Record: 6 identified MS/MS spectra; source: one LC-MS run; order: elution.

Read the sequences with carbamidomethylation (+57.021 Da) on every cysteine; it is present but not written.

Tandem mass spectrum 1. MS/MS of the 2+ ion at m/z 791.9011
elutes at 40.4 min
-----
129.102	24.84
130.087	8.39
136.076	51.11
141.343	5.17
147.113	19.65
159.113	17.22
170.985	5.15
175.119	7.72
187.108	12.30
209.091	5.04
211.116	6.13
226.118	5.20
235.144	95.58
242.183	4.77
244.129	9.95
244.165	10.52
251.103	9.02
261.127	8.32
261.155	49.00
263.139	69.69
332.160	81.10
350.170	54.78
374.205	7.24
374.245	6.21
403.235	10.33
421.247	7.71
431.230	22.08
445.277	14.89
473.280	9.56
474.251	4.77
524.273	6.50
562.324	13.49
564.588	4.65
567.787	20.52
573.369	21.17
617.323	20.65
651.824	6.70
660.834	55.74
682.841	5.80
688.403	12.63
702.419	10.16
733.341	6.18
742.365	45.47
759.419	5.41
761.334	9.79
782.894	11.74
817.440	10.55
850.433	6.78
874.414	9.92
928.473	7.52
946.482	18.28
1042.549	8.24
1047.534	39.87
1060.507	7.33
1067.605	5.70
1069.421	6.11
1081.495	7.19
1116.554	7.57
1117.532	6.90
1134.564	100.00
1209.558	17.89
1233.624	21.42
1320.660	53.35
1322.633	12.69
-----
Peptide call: VYSVSTEEDKAINK - firm
Chemical formula: C68H111N17O26
Calculated mass: 1581.7886 Da
Residues the ladder does not order: none
What each peak is:
y1-H2O	129.10
y1-NH3	130.09
immonium Y	136.08
y1	147.11
int SV-CO	159.11
int SV	187.11
a2	235.14
y2-NH3	244.13
int YS	251.10
y2	261.16
b2	263.14
b3-H2O	332.16
b3	350.17
y3	374.25
b4-H2O	431.23
y4	445.28
y9²⁺	524.27
y10²⁺	567.79
y5	573.37
y11²⁺	617.32
y12-H2O²⁺	651.82
y12²⁺	660.83
y6	688.40
y13²⁺	742.37
precursor-H2O²⁺	782.89
y7	817.44
y8-H2O	928.47
y8	946.48
y9	1047.53
y10-H2O	1116.55
y10-NH3	1117.53
y10	1134.56
b11	1209.56
y11	1233.62
y12	1320.66
b12	1322.63

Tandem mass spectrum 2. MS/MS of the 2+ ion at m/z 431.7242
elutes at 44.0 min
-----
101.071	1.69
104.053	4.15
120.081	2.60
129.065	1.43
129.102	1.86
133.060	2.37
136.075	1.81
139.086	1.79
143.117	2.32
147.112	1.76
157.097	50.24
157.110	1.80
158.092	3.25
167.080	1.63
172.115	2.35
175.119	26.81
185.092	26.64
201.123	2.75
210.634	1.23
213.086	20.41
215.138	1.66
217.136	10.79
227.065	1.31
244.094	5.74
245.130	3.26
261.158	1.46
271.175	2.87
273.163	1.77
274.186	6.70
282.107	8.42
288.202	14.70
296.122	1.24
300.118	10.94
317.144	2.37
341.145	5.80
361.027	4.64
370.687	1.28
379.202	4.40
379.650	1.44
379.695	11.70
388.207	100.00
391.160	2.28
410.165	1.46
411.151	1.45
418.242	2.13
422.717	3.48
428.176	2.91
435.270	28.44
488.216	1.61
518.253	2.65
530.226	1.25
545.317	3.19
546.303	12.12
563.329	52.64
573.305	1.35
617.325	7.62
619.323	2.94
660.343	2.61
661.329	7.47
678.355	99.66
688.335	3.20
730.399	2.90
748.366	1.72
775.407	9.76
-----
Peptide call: SPDQFLR - firm
Chemical formula: C38H59N11O12
Calculated mass: 861.4345 Da
Residues the ladder does not order: none
What each peak is:
immonium Q	101.07
immonium F	120.08
a2	157.10
y1-H2O	157.11
y1-NH3	158.09
b2-H2O	167.08
y1	175.12
b2	185.09
int PD	213.09
int DQ	244.09
int FL	261.16
y2-NH3	271.18
b3-H2O	282.11
y2	288.20
b3	300.12
int PDQ	341.15
y6-H2O²⁺	379.20
y6-NH3²⁺	379.70
y6²⁺	388.21
int DQF	391.16
b4-H2O	410.17
b4-NH3	411.15
y3-NH3	418.24
precursor-H2O²⁺	422.72
b4	428.18
y3	435.27
int PDQF	488.22
y4-H2O	545.32
y4-NH3	546.30
y4	563.33
y5-H2O	660.34
y5-NH3	661.33
y5	678.36
y6	775.41

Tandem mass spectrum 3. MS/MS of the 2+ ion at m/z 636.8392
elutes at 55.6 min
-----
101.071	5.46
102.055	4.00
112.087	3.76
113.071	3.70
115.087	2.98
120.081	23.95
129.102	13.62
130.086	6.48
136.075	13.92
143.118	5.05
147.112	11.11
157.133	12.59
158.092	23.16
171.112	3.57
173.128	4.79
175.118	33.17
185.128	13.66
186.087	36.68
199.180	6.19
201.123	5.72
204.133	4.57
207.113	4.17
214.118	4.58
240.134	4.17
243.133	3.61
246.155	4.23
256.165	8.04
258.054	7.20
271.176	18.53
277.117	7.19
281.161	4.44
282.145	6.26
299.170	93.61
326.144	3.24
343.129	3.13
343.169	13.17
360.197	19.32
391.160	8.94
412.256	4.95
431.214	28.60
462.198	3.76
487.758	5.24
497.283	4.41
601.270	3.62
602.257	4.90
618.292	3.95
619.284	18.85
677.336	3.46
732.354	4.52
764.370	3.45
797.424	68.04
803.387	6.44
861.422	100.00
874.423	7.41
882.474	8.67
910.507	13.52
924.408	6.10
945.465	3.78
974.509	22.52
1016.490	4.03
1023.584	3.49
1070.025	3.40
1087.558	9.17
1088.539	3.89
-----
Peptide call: NALLPSM(+15.99)QNLR - firm
Chemical formula: C53H93N17O17S
Calculated mass: 1271.6656 Da
Residues the ladder does not order: N1-A2, M7-L10
What each peak is:
immonium Q	101.07
immonium R-NH3	112.09
int AL-CO	157.13
a2	158.09
y1	175.12
int AL	185.13
b2	186.09
a3	271.18
b3-H2O	281.16
b3-NH3	282.15
b3	299.17
b4	412.26
y7²⁺	431.21
y8²⁺	487.76
y5	677.34
y6	764.37
y7-CH4SO	797.42
y7	861.42
y8-CH4SO	910.51
y8	974.51

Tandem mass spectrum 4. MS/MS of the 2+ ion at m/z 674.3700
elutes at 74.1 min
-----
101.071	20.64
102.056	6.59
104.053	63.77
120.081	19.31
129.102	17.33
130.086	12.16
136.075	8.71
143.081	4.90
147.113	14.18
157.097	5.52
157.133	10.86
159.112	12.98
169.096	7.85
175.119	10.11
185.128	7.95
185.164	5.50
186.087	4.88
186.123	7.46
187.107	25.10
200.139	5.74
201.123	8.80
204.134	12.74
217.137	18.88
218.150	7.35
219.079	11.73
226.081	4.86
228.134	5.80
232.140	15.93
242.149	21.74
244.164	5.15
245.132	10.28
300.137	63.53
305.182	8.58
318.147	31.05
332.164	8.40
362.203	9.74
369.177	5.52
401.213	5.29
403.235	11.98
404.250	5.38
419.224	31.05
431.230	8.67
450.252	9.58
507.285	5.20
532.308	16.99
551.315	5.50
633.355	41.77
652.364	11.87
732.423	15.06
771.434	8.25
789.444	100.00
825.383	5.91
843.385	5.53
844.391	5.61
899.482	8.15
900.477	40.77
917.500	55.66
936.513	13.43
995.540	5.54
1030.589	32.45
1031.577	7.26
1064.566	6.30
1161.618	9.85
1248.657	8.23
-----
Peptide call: VSMLQGVTLGGTGK - firm
Chemical formula: C57H102N16O19S
Calculated mass: 1346.7228 Da
Residues the ladder does not order: none
What each peak is:
immonium Q	101.07
immonium M	104.05
y1-H2O	129.10
y1-NH3	130.09
y1	147.11
int GV	157.10
a2	159.11
b2-H2O	169.10
int QG	186.09
y2-H2O	186.12
b2	187.11
int VT	201.12
y2	204.13
int ML-CO	217.14
int SM	219.08
int LGG	228.13
int LQ	242.15
int ML	245.13
b3-H2O	300.14
y3	305.18
b3	318.15
int SML	332.16
y4	362.20
y5-H2O	401.21
a4	403.24
y5	419.22
b4	431.23
y10-H2O²⁺	450.25
y11-NH3²⁺	507.29
y6	532.31
y7	633.36
y8	732.42
y9-H2O	771.43
y9	789.44
y10-NH3	900.48
y10	917.50
y11	1030.59
y12	1161.62
y13	1248.66

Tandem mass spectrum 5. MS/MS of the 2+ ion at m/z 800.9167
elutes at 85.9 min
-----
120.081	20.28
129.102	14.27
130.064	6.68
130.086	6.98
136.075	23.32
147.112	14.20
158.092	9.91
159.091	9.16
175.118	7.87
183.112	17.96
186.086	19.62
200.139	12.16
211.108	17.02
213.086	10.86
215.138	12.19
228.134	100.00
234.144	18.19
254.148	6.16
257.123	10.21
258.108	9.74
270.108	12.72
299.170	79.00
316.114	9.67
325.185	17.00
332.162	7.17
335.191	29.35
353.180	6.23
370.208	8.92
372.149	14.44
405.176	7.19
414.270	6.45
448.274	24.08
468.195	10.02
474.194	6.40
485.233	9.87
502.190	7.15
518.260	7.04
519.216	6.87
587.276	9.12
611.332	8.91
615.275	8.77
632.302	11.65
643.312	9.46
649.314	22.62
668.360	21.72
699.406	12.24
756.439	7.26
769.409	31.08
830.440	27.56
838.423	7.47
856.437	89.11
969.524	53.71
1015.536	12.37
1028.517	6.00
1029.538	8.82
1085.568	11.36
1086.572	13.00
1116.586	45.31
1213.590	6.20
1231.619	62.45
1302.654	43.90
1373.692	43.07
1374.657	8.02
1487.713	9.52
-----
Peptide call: INAADFLSTGYLTSK - firm
Chemical formula: C72H113N17O24
Calculated mass: 1599.8144 Da
Residues the ladder does not order: I1-N2
What each peak is:
immonium F	120.08
y1-H2O	129.10
y1-NH3	130.09
immonium Y	136.08
y1	147.11
int NA-CO	158.09
int NA	186.09
a2	200.14
b2-NH3	211.11
int LT	215.14
b2	228.13
y2	234.14
int NAA	257.12
int AAD	258.11
b3	299.17
y3	335.19
b4-NH3	353.18
b4	370.21
int NAAD	372.15
int AADF	405.18
y4	448.27
b5	485.23
y5	611.33
b6-NH3	615.28
b6	632.30
y12-NH3²⁺	643.31
y6	668.36
y7	769.41
y8-H2O	838.42
y8	856.44
y9	969.52
y10	1116.59
y11	1231.62
y12	1302.65
y13	1373.69

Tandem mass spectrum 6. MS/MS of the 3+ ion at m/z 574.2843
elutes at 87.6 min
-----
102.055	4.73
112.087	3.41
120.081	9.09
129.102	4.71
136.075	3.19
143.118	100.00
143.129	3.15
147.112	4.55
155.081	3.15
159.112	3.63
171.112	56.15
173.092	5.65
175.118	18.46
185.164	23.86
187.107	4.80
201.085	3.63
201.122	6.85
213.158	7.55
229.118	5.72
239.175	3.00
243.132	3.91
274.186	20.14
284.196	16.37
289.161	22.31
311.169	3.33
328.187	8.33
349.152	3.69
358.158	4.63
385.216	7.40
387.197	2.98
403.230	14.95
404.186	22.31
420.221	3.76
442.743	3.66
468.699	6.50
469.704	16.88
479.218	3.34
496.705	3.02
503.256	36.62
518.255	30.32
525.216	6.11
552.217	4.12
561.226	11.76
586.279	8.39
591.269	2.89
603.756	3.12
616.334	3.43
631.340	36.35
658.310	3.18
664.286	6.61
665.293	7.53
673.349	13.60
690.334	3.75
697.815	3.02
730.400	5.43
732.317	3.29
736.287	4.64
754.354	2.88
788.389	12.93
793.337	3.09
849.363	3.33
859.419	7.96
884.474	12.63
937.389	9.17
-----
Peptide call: VSNFLETAADGLVDGGR - good
Chemical formula: C73H117N21O27
Calculated mass: 1719.8428 Da
Residues the ladder does not order: V1-S2, N3-E6, T7-A8
What each peak is:
immonium E	102.06
immonium R-NH3	112.09
immonium F	120.08
a2	159.11
y1	175.12
b2	187.11
y5-H2O²⁺	243.13
y3	289.16
int LVD	328.19
int SNF	349.15
y4	404.19
y5	503.26
y6	616.33
y7	673.35
b6	690.33
y8	788.39
y9	859.42

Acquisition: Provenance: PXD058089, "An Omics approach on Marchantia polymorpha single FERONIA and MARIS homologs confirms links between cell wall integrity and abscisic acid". Organism of origin: Marchantia polymorpha. Thalli with rhizoids ground, urea/DTT extraction, chloroform-methanol precipitation, trypsin digest; pooled library SCX StageTip fractionation; EASY-nLC 1200 C18 nanoLC, Q Exactive Plus, data-dependent Top15 HCD. Experimental condition: run type: fraction series; material: thallus with rhizoids; pooled conditions: Tak-1, Tak-2, Mpfer-1, Mpmri-1; extract: strong cation exchange fractionation; fraction: SCX fraction 6. For digestion, trypsin was used. Spectra from Q Exactive Plus, fragmentation method HCD.